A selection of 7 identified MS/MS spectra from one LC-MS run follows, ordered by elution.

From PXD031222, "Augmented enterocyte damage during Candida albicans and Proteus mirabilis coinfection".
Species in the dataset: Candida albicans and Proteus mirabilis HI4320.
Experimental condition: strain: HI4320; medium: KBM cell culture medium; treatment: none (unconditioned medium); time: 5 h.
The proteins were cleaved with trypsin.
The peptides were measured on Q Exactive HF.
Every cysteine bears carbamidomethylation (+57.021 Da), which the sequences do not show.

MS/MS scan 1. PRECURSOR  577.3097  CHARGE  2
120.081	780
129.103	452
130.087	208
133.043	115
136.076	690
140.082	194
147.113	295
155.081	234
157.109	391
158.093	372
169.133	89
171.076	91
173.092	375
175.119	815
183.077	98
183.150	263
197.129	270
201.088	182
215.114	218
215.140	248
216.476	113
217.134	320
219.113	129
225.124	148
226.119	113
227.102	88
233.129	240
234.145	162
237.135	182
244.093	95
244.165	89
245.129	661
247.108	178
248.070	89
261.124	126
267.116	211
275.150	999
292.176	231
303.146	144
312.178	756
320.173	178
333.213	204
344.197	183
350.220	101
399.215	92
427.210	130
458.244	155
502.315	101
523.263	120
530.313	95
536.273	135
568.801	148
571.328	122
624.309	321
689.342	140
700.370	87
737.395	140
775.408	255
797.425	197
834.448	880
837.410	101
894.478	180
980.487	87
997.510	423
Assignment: RYPITSGFGR (confident, 99%)
Calculated mass: 1152.6040 Da
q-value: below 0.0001
Observed mass: 1152.605 Da
Interpreted peaks:
120.081,F immonium
136.076,Y immonium
157.109,y1-H2O
158.093,y1-NH3
175.119,y1
215.114,y2-NH3
292.176,a2
303.146,b2-NH3
320.173,b2
399.215,b3-H2O
502.315,a4
523.263,y5
530.313,b4
568.801,precursor-NH3++
624.309,y6
737.395,y7
775.408,b7
834.448,y8
980.487,y9-NH3
997.510,y9

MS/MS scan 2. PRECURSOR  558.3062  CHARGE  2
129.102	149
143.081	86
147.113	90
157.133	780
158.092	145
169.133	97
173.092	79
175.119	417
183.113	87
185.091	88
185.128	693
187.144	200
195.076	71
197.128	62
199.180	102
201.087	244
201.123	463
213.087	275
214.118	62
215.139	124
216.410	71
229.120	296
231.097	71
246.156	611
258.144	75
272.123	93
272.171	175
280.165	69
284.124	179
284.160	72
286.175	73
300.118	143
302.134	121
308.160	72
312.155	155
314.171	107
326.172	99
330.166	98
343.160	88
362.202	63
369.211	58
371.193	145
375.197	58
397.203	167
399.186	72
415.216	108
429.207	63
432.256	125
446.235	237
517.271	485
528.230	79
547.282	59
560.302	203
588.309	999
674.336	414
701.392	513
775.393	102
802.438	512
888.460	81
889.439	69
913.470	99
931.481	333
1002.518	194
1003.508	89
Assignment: LAETLAAAEAR (confident, 99%)
Calculated mass: 1114.5982 Da
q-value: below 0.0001
Observed mass: 1114.598 Da
Interpreted peaks:
143.081,AA internal
157.133,a2
158.092,y1-NH3
173.092,AE-CO internal
175.119,y1
185.128,b2
187.144,TL-CO internal
197.128,TL-H2O internal
201.087,AE internal
213.087,ET-H2O internal
214.118,AAA internal
215.139,TL internal
231.097,ET internal
246.156,y2
272.123,AAE internal
284.124,AET-H2O internal
286.175,a3
302.134,AET internal
314.171,b3
343.160,AAAE internal
375.197,y3
397.203,b4-H2O
415.216,b4
429.207,y4-NH3
446.235,y4
517.271,y5
588.309,y6
701.392,y7
802.438,y8
913.470,y9-H2O
931.481,y9
1002.518,y10

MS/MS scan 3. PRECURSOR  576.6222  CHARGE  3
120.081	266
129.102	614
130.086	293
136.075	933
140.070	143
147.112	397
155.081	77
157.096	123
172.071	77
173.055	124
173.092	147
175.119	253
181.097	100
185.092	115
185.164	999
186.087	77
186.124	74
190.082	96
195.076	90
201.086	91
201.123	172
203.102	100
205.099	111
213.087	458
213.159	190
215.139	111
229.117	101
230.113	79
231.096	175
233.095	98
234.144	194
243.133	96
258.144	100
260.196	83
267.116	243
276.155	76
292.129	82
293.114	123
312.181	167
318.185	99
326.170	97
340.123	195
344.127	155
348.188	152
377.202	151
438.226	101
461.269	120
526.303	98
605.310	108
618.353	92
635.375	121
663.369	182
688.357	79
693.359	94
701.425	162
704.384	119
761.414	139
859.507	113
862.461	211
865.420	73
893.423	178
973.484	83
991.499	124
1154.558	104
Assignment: VIETMYETGKDINSK (confident, 99%)
Calculated mass: 1726.8448 Da
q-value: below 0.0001
Observed mass: 1726.845 Da
Interpreted peaks:
129.102,y1-H2O
130.086,y1-NH3
136.075,Y immonium
147.112,y1
185.164,a2
213.159,b2
234.144,y2
348.188,y3
461.269,y4
704.384,y6
761.414,y7
862.461,y8
973.484,y9-H2O
991.499,y9
1154.558,y10

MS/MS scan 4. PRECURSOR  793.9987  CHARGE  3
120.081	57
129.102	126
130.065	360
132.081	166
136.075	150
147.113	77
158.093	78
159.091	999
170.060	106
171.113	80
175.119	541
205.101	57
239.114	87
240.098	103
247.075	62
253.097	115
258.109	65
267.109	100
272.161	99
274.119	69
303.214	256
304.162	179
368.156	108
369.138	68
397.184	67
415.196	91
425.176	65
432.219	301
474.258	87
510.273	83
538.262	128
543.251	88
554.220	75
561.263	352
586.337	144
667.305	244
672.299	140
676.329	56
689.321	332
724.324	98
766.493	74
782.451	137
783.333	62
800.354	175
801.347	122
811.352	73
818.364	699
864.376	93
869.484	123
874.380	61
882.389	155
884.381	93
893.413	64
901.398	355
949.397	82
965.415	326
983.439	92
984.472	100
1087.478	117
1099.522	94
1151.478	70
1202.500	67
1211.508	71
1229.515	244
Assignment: IGETHEGSATMDWM[+15.9949]EQEQER (fairly confident, 95%)
Calculated mass: 2378.9743 Da
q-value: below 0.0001
Observed mass: 2378.974 Da
Interpreted peaks:
158.093,y1-NH3
159.091,W immonium
171.113,b2
175.119,y1
239.114,TH internal
240.098,EQ-H2O internal
247.075,MD internal
258.109,EQ internal
267.109,HE internal
272.161,a3
304.162,y2
368.156,ETH internal
415.196,y3-NH3
425.176,GETH internal
432.219,y3
538.262,b5
543.251,y4-H2O
561.263,y4
667.305,b6
672.299,y5-NH3
689.321,y5
724.324,b7
800.354,y6-H2O
811.352,b8
818.364,y6
864.376,b9-H2O
882.389,b9
901.398,y7-CH4SO
983.439,b10
1087.478,y8-CH4SO
1151.478,y8
1202.500,y9-CH4SO
1211.508,b12-H2O
1229.515,b12

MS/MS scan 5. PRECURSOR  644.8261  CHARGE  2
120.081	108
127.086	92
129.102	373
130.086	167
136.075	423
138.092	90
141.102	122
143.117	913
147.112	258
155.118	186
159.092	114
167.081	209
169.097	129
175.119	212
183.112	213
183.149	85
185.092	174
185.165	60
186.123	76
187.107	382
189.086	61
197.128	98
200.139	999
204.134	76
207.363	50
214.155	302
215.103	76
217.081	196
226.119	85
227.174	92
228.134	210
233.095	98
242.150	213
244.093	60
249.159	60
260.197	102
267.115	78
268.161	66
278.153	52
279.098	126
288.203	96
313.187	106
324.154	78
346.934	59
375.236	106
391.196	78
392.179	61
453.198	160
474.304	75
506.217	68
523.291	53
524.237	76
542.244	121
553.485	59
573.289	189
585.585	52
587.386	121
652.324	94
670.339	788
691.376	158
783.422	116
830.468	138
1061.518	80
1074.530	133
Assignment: NLYDLPPEEAK (confident, 99%)
Calculated mass: 1287.6347 Da
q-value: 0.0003
Observed mass: 1287.638 Da
Interpreted peaks:
129.102,y1-H2O
130.086,y1-NH3
136.075,Y immonium
147.112,y1
200.139,a2
228.134,b2
324.154,PPE internal
391.196,b3
392.179,LYD internal
453.198,PPEE internal
506.217,b4
524.237,PPEEA internal
573.289,y5
652.324,y6-H2O
670.339,y6
783.422,y7
1061.518,y9

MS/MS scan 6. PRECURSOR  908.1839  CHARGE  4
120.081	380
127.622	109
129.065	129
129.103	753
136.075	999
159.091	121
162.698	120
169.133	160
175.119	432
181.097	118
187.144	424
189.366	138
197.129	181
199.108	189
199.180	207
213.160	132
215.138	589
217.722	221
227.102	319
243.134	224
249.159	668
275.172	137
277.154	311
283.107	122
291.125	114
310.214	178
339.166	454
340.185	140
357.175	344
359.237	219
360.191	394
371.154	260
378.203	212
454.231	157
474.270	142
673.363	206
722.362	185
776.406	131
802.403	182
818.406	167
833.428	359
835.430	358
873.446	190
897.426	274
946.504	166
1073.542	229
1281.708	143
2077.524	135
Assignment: VKDQNHIPELNVYQCGTYEMHSLAEAQDIAR (fairly confident, 90%)
Calculated mass: 3628.7039 Da
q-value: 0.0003
Observed mass: 3628.706 Da
Interpreted peaks:
136.075,Y immonium
175.119,y1
339.166,ELN-H2O internal
340.185,IPE internal
357.175,ELN internal
359.237,y3
454.231,b4-NH3
474.270,y4
673.363,y6
722.362,b6
802.403,y7
818.406,b7-NH3
835.430,b7
873.446,y8
1073.542,y10

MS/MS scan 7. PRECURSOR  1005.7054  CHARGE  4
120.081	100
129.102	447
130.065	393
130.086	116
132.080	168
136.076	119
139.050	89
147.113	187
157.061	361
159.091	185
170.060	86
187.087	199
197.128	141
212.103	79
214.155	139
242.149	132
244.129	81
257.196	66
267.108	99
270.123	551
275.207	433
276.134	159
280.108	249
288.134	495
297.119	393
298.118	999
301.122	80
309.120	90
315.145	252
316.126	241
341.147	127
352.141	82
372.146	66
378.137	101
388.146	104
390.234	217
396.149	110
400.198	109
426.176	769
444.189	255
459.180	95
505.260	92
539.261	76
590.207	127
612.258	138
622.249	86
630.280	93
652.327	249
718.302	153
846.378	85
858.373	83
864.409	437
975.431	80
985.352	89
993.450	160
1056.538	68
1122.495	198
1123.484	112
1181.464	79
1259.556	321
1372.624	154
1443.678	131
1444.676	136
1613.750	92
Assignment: EWQLSDNAAYVHYCPNETIDGIAIHEEPDFDDKK (fairly confident, 90%)
Calculated mass: 4018.7956 Da
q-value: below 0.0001
Observed mass: 4018.792 Da
Interpreted peaks:
120.081,F immonium
129.102,y1-H2O
130.086,y1-NH3
136.076,Y immonium
147.113,y1
159.091,W immonium
212.103,PN internal
214.155,QL-CO internal
242.149,QL internal
244.129,y4-H2O++
257.196,y2-H2O
267.108,HE internal
275.207,y2
288.134,a2
298.118,b2-H2O
315.145,WQ internal
316.126,b2
341.147,PNE internal
378.137,HEE-H2O internal
388.146,SDNA internal
390.234,y3
396.149,HEE internal
400.198,YVH internal
426.176,b3-H2O
444.189,b3
505.260,y4
539.261,b4-H2O
590.207,PDFDD internal
630.280,y10++
652.327,y5
718.302,PDFDDK internal
864.409,y7
975.431,y8-H2O
993.450,y8
1122.495,y9
1123.484,b29+++
1259.556,y10
1372.624,y11
1443.678,y12
1444.676,y12 isotope